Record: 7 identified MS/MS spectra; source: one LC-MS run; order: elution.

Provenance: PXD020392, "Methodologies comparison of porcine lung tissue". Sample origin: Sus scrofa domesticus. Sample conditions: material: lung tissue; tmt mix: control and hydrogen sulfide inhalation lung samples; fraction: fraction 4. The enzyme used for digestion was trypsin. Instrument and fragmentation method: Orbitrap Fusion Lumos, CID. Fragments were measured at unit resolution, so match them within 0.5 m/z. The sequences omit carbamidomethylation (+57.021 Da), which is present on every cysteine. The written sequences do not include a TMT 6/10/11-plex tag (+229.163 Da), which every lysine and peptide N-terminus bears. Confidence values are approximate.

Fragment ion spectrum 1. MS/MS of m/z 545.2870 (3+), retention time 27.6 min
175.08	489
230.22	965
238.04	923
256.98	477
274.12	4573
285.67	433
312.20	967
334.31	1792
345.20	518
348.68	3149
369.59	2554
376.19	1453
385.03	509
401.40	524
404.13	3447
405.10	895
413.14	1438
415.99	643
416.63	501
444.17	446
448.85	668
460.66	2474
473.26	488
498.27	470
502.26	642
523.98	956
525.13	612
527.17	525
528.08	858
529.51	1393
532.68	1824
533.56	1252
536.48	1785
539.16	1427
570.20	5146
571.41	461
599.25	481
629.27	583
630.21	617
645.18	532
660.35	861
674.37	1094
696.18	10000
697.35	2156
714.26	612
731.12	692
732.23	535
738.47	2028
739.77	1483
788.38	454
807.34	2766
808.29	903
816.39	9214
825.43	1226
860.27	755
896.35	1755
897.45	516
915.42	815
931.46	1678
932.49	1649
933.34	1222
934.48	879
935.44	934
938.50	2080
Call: DPQPASLPTADHR
Match confidence: 99%
PTMs: only the fixed ones
Molecular formula: C67[13C]4H113N20[15N]O23
Matched intensity: 46%
Peak identities:
175.08	489 <y1+>
230.22	965 <unknown>
238.04	923 <unknown>
256.98	477 <unknown>
274.12	4573 <unknown>
285.67	433 <unknown>
312.20	967 <y2+>
334.31	1792 <unknown>
345.20	518 <b1+>
348.68	3149 <y6++>
369.59	2554 <unknown>
376.19	1453 <unknown>
385.03	509 <unknown>
401.40	524 <unknown>
404.13	3447 <b6-H2O++>
405.10	895 <unknown>
413.14	1438 <b6++>
415.99	643 <unknown>
416.63	501 <unknown>
444.17	446 <unknown>
448.85	668 <y8++>
460.66	2474 <b7-H2O++>
473.26	488 <unknown>
498.27	470 <y4+>
502.26	642 <unknown>
523.98	956 <unknown>
525.13	612 <unknown>
527.17	525 <unknown>
528.08	858 <unknown>
529.51	1393 <unknown>
532.68	1824 <y10++>
533.56	1252 <unknown>
536.48	1785 <unknown>
539.16	1427 <unknown>
570.20	5146 <b3+>
571.41	461 <unknown>
599.25	481 <y5+>
629.27	583 <unknown>
630.21	617 <unknown>
645.18	532 <unknown>
660.35	861 <unknown>
674.37	1094 <unknown>
696.18	10000 <y6+>
697.35	2156 <y6+ isotope>
714.26	612 <unknown>
731.12	692 <unknown>
732.23	535 <unknown>
738.47	2028 <b5+>
739.77	1483 <unknown>
788.38	454 <unknown>
807.34	2766 <b6-H2O+>
808.29	903 <b6-H2O+ isotope>
816.39	9214 <unknown>
825.43	1226 <b6+>
860.27	755 <unknown>
896.35	1755 <y8+>
897.45	516 <y8+ isotope>
915.42	815 <unknown>
931.46	1678 <unknown>
932.49	1649 <unknown>
933.34	1222 <unknown>
934.48	879 <unknown>
935.44	934 <unknown>
938.50	2080 <b7+>

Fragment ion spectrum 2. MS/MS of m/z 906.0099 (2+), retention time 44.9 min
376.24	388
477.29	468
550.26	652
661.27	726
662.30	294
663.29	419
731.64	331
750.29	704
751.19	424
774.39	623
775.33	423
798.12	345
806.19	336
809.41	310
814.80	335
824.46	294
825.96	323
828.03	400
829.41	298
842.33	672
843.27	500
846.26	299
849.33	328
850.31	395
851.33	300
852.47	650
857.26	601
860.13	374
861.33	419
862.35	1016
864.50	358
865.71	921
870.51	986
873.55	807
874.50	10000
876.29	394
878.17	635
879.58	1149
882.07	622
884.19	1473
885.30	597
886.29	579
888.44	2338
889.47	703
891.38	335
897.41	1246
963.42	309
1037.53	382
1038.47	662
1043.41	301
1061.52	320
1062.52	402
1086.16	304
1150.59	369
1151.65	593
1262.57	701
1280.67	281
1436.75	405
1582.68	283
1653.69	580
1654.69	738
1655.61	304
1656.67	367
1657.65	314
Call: GTGSELSTVSSVTK
Match confidence: 90%
PTMs: only the fixed ones
Molecular formula: C71[13C]8H137N17[15N]2O28
Matched intensity: 15%
Peak identities:
376.24	388 <y1+>
477.29	468 <y2+>
550.26	652 <unknown>
661.27	726 <b5+>
662.30	294 <b5+ isotope>
663.29	419 <y4+>
731.64	331 <unknown>
750.29	704 <y5+>
751.19	424 <y5+ isotope>
774.39	623 <b6+>
775.33	423 <unknown>
798.12	345 <unknown>
806.19	336 <unknown>
809.41	310 <unknown>
814.80	335 <unknown>
824.46	294 <unknown>
825.96	323 <unknown>
828.03	400 <unknown>
829.41	298 <unknown>
842.33	672 <unknown>
843.27	500 <unknown>
846.26	299 <unknown>
849.33	328 <y6+>
850.31	395 <unknown>
851.33	300 <unknown>
852.47	650 <unknown>
857.26	601 <unknown>
860.13	374 <unknown>
861.33	419 <b7+>
862.35	1016 <unknown>
864.50	358 <unknown>
865.71	921 <unknown>
870.51	986 <unknown>
873.55	807 <unknown>
874.50	10000 <unknown>
876.29	394 <unknown>
878.17	635 <unknown>
879.58	1149 <unknown>
882.07	622 <unknown>
884.19	1473 <unknown>
885.30	597 <unknown>
886.29	579 <unknown>
888.44	2338 <unknown>
889.47	703 <unknown>
891.38	335 <unknown>
897.41	1246 <unknown>
963.42	309 <unknown>
1037.53	382 <y8+>
1038.47	662 <unknown>
1043.41	301 <b9-H2O+>
1061.52	320 <b9+>
1062.52	402 <unknown>
1086.16	304 <unknown>
1150.59	369 <y9+>
1151.65	593 <unknown>
1262.57	701 <y10-NH3+>
1280.67	281 <unknown>
1436.75	405 <unknown>
1582.68	283 <unknown>
1653.69	580 <unknown>
1654.69	738 <unknown>
1655.61	304 <unknown>
1656.67	367 <unknown>
1657.65	314 <unknown>

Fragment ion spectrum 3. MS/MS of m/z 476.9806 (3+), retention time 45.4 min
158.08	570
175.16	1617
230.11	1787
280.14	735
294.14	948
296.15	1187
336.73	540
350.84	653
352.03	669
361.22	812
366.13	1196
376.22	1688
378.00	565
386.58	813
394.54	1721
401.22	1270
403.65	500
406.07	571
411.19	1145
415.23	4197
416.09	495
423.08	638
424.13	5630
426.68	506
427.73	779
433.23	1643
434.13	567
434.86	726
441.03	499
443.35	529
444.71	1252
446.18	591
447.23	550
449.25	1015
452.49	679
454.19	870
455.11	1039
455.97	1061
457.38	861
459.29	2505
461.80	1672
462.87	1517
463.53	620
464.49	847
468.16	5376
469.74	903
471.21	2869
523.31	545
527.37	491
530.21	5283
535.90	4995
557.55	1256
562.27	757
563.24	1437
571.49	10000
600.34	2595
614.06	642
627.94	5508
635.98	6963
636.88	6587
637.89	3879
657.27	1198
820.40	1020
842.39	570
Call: KLEIQALR
Match confidence: 95%
PTMs: only the fixed ones
Molecular formula: C59[13C]8H119N15[15N]2O16
Matched intensity: 31%
Peak identities:
158.08	570 <y1-NH3+>
175.16	1617 <y1+>
230.11	1787 <unknown>
280.14	735 <unknown>
294.14	948 <b1++>
296.15	1187 <unknown>
336.73	540 <unknown>
350.84	653 <b2++>
352.03	669 <unknown>
361.22	812 <unknown>
366.13	1196 <unknown>
376.22	1688 <unknown>
378.00	565 <unknown>
386.58	813 <unknown>
394.54	1721 <unknown>
401.22	1270 <unknown>
403.65	500 <unknown>
406.07	571 <unknown>
411.19	1145 <unknown>
415.23	4197 <b3++>
416.09	495 <unknown>
423.08	638 <unknown>
424.13	5630 <unknown>
426.68	506 <unknown>
427.73	779 <unknown>
433.23	1643 <unknown>
434.13	567 <unknown>
434.86	726 <unknown>
441.03	499 <unknown>
443.35	529 <unknown>
444.71	1252 <unknown>
446.18	591 <unknown>
447.23	550 <unknown>
449.25	1015 <unknown>
452.49	679 <unknown>
454.19	870 <unknown>
455.11	1039 <unknown>
455.97	1061 <unknown>
457.38	861 <unknown>
459.29	2505 <unknown>
461.80	1672 <unknown>
462.87	1517 <unknown>
463.53	620 <unknown>
464.49	847 <unknown>
468.16	5376 <unknown>
469.74	903 <unknown>
471.21	2869 <precursor-H2O+++>
523.31	545 <unknown>
527.37	491 <unknown>
530.21	5283 <unknown>
535.90	4995 <b5++>
557.55	1256 <unknown>
562.27	757 <unknown>
563.24	1437 <unknown>
571.49	10000 <b6++>
600.34	2595 <y5+>
614.06	642 <unknown>
627.94	5508 <b7++>
635.98	6963 <unknown>
636.88	6587 <unknown>
637.89	3879 <unknown>
657.27	1198 <unknown>
820.40	1020 <unknown>
842.39	570 <y7+>

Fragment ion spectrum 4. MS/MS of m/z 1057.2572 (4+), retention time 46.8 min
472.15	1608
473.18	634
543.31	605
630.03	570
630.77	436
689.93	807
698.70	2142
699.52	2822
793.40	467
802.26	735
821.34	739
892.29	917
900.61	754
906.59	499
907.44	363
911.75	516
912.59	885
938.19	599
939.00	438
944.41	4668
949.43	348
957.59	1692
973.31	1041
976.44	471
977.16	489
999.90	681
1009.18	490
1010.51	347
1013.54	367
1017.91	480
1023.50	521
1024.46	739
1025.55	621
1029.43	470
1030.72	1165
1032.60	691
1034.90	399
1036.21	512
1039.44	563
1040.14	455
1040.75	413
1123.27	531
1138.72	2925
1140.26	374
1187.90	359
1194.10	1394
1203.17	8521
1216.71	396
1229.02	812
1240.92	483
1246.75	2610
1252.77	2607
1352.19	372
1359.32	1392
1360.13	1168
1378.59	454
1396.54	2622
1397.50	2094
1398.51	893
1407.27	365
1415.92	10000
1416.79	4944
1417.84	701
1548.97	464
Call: EQEPEKADAEETETTQEPSELPPAAEATESAPEAR
Match confidence: 90%
PTMs: only the fixed ones
Molecular formula: C171[13C]8H283N43[15N]2O72
Matched intensity: 34%
Taxon: Sus scrofa
Peak identities:
472.15	1608 <y4+>
473.18	634 <y4+ isotope>
543.31	605 <y5+>
630.03	570 <unknown>
630.77	436 <unknown>
689.93	807 <unknown>
698.70	2142 <y14++>
699.52	2822 <unknown>
793.40	467 <b10++>
802.26	735 <unknown>
821.34	739 <unknown>
892.29	917 <unknown>
900.61	754 <unknown>
906.59	499 <unknown>
907.44	363 <unknown>
911.75	516 <unknown>
912.59	885 <unknown>
938.19	599 <unknown>
939.00	438 <unknown>
944.41	4668 <unknown>
949.43	348 <unknown>
957.59	1692 <unknown>
973.31	1041 <b13++>
976.44	471 <y19++>
977.16	489 <unknown>
999.90	681 <unknown>
1009.18	490 <unknown>
1010.51	347 <unknown>
1013.54	367 <unknown>
1017.91	480 <unknown>
1023.50	521 <b14++>
1024.46	739 <unknown>
1025.55	621 <unknown>
1029.43	470 <unknown>
1030.72	1165 <unknown>
1032.60	691 <unknown>
1034.90	399 <unknown>
1036.21	512 <unknown>
1039.44	563 <unknown>
1040.14	455 <unknown>
1040.75	413 <y20++>
1123.27	531 <unknown>
1138.72	2925 <unknown>
1140.26	374 <unknown>
1187.90	359 <unknown>
1194.10	1394 <unknown>
1203.17	8521 <unknown>
1216.71	396 <unknown>
1229.02	812 <unknown>
1240.92	483 <unknown>
1246.75	2610 <unknown>
1252.77	2607 <b7-H2O+>
1352.19	372 <unknown>
1359.32	1392 <b20++>
1360.13	1168 <unknown>
1378.59	454 <y14-H2O+>
1396.54	2622 <y14+>
1397.50	2094 <y14+ isotope>
1398.51	893 <unknown>
1407.27	365 <unknown>
1415.92	10000 <b21++>
1416.79	4944 <unknown>
1417.84	701 <unknown>
1548.97	464 <unknown>

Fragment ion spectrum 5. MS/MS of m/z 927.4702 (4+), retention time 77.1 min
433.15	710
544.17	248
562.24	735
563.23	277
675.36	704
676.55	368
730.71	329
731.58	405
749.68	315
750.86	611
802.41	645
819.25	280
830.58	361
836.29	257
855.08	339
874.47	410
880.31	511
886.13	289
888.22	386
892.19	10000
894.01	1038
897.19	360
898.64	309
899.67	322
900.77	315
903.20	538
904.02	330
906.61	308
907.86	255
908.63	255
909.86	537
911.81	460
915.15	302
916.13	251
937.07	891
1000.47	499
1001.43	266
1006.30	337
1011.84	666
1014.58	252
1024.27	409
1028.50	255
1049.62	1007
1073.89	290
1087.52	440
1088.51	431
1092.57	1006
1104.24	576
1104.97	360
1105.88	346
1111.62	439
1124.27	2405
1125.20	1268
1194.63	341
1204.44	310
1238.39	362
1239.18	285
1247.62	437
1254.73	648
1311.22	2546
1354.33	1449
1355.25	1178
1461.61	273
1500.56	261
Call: DIYYNNMEEVCGGDKPYLSPDILEGK
Match confidence: 90%
PTMs: only the fixed ones
Molecular formula: C156[13C]12H259N34[15N]3O52S2
Matched intensity: 23%
Taxon: Sus scrofa
Peak identities:
433.15	710 <y2+>
544.17	248 <unknown>
562.24	735 <y3+>
563.23	277 <y3+ isotope>
675.36	704 <y4+>
676.55	368 <y4+ isotope>
730.71	329 <unknown>
731.58	405 <unknown>
749.68	315 <unknown>
750.86	611 <unknown>
802.41	645 <unknown>
819.25	280 <unknown>
830.58	361 <unknown>
836.29	257 <unknown>
855.08	339 <unknown>
874.47	410 <unknown>
880.31	511 <b5-H2O+>
886.13	289 <unknown>
888.22	386 <unknown>
892.19	10000 <unknown>
894.01	1038 <unknown>
897.19	360 <unknown>
898.64	309 <unknown>
899.67	322 <unknown>
900.77	315 <unknown>
903.20	538 <unknown>
904.02	330 <unknown>
906.61	308 <unknown>
907.86	255 <unknown>
908.63	255 <unknown>
909.86	537 <unknown>
911.81	460 <unknown>
915.15	302 <unknown>
916.13	251 <unknown>
937.07	891 <y21+++>
1000.47	499 <y7+>
1001.43	266 <y7+ isotope>
1006.30	337 <unknown>
1011.84	666 <unknown>
1014.58	252 <unknown>
1024.27	409 <unknown>
1028.50	255 <unknown>
1049.62	1007 <unknown>
1073.89	290 <unknown>
1087.52	440 <y8+>
1088.51	431 <unknown>
1092.57	1006 <unknown>
1104.24	576 <y16++>
1104.97	360 <unknown>
1105.88	346 <unknown>
1111.62	439 <unknown>
1124.27	2405 <b15++>
1125.20	1268 <unknown>
1194.63	341 <unknown>
1204.44	310 <unknown>
1238.39	362 <unknown>
1239.18	285 <unknown>
1247.62	437 <unknown>
1254.73	648 <unknown>
1311.22	2546 <unknown>
1354.33	1449 <b19++>
1355.25	1178 <unknown>
1461.61	273 <unknown>
1500.56	261 <b10+>

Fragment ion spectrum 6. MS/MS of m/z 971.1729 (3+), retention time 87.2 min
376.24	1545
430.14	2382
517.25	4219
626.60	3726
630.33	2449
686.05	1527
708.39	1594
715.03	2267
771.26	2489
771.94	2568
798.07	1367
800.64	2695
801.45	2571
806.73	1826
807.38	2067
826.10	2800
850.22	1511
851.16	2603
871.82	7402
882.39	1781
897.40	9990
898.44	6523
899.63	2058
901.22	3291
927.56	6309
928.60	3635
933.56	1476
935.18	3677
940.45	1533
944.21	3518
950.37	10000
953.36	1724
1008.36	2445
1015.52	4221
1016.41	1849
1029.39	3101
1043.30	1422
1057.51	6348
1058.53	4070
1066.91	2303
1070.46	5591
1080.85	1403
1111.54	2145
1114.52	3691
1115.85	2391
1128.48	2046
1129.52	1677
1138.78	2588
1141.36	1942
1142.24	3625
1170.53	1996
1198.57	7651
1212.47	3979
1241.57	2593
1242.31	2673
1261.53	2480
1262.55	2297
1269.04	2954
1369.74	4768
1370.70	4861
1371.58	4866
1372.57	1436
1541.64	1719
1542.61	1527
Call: ELDLGSNGLGDAGIAELCPGLLSPASR
Match confidence: 90%
PTMs: only the fixed ones
Molecular formula: C121[13C]4H208N33[15N]O43S
Matched intensity: 46%
Peak identities:
376.24	1545 <unknown>
430.14	2382 <y4+>
517.25	4219 <y5+>
626.60	3726 <unknown>
630.33	2449 <y6+>
686.05	1527 <y13++>
708.39	1594 <unknown>
715.03	2267 <b13++>
771.26	2489 <b14++ or y15++>
771.94	2568 <unknown>
798.07	1367 <b15-H2O++ or y16-NH3++>
800.64	2695 <unknown>
801.45	2571 <unknown>
806.73	1826 <unknown>
807.38	2067 <b15++>
826.10	2800 <unknown>
850.22	1511 <unknown>
851.16	2603 <unknown>
871.82	7402 <b16++>
882.39	1781 <unknown>
897.40	9990 <y9+>
898.44	6523 <y9+ isotope>
899.63	2058 <unknown>
901.22	3291 <unknown>
927.56	6309 <unknown>
928.60	3635 <unknown>
933.56	1476 <unknown>
935.18	3677 <unknown>
940.45	1533 <unknown>
944.21	3518 <unknown>
950.37	10000 <unknown>
953.36	1724 <unknown>
1008.36	2445 <b18++>
1015.52	4221 <b8+>
1016.41	1849 <b8+ isotope>
1029.39	3101 <unknown>
1043.30	1422 <unknown>
1057.51	6348 <y10+>
1058.53	4070 <y10+ isotope>
1066.91	2303 <unknown>
1070.46	5591 <unknown>
1080.85	1403 <unknown>
1111.54	2145 <b9-NH3+>
1114.52	3691 <unknown>
1115.85	2391 <unknown>
1128.48	2046 <b9+>
1129.52	1677 <b9+ isotope>
1138.78	2588 <unknown>
1141.36	1942 <unknown>
1142.24	3625 <unknown>
1170.53	1996 <y11+>
1198.57	7651 <b22++>
1212.47	3979 <unknown>
1241.57	2593 <b23++>
1242.31	2673 <unknown>
1261.53	2480 <unknown>
1262.55	2297 <unknown>
1269.04	2954 <unknown>
1369.74	4768 <unknown>
1370.70	4861 <y13+>
1371.58	4866 <b12+>
1372.57	1436 <b12+ isotope>
1541.64	1719 <b14+>
1542.61	1527 <b14+ isotope>

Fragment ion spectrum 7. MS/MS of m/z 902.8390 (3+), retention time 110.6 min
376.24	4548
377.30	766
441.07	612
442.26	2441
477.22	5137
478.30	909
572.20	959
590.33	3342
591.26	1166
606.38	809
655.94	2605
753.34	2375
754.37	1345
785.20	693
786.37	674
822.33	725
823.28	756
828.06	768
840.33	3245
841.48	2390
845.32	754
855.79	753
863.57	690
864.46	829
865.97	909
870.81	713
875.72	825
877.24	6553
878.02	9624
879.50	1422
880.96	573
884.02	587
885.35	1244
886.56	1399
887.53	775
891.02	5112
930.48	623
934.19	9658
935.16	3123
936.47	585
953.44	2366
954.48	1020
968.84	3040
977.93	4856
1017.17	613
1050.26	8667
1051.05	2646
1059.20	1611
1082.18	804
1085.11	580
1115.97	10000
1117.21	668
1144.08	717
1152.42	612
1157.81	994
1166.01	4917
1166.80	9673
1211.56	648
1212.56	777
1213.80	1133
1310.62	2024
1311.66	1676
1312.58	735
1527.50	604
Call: LVPDMTPEVVSEQVISYLTK
Match confidence: 99%
PTMs: only the fixed ones
Molecular formula: C117[13C]8H206N24[15N]2O37S
Matched intensity: 59%
Peak identities:
376.24	4548 <y1+>
377.30	766 <unknown>
441.07	612 <unknown>
442.26	2441 <b2+>
477.22	5137 <y2+>
478.30	909 <y2+ isotope>
572.20	959 <unknown>
590.33	3342 <y3+>
591.26	1166 <y3+ isotope>
606.38	809 <b9++>
655.94	2605 <b10++>
753.34	2375 <y4+>
754.37	1345 <y4+ isotope>
785.20	693 <b5+>
786.37	674 <unknown>
822.33	725 <y5-H2O+>
823.28	756 <unknown>
828.06	768 <b13++>
840.33	3245 <y5+>
841.48	2390 <unknown>
845.32	754 <unknown>
855.79	753 <unknown>
863.57	690 <unknown>
864.46	829 <unknown>
865.97	909 <unknown>
870.81	713 <unknown>
875.72	825 <unknown>
877.24	6553 <b14++>
878.02	9624 <unknown>
879.50	1422 <unknown>
880.96	573 <unknown>
884.02	587 <unknown>
885.35	1244 <unknown>
886.56	1399 <unknown>
887.53	775 <unknown>
891.02	5112 <unknown>
930.48	623 <unknown>
934.19	9658 <b15++>
935.16	3123 <unknown>
936.47	585 <y6-NH3+>
953.44	2366 <y6+>
954.48	1020 <y6+ isotope>
968.84	3040 <unknown>
977.93	4856 <b16++>
1017.17	613 <unknown>
1050.26	8667 <b17-H2O++>
1051.05	2646 <unknown>
1059.20	1611 <b17++>
1082.18	804 <unknown>
1085.11	580 <unknown>
1115.97	10000 <b18++>
1117.21	668 <unknown>
1144.08	717 <unknown>
1152.42	612 <unknown>
1157.81	994 <unknown>
1166.01	4917 <b19++>
1166.80	9673 <unknown>
1211.56	648 <b9+>
1212.56	777 <unknown>
1213.80	1133 <unknown>
1310.62	2024 <b10+>
1311.66	1676 <b10+ isotope>
1312.58	735 <unknown>
1527.50	604 <unknown>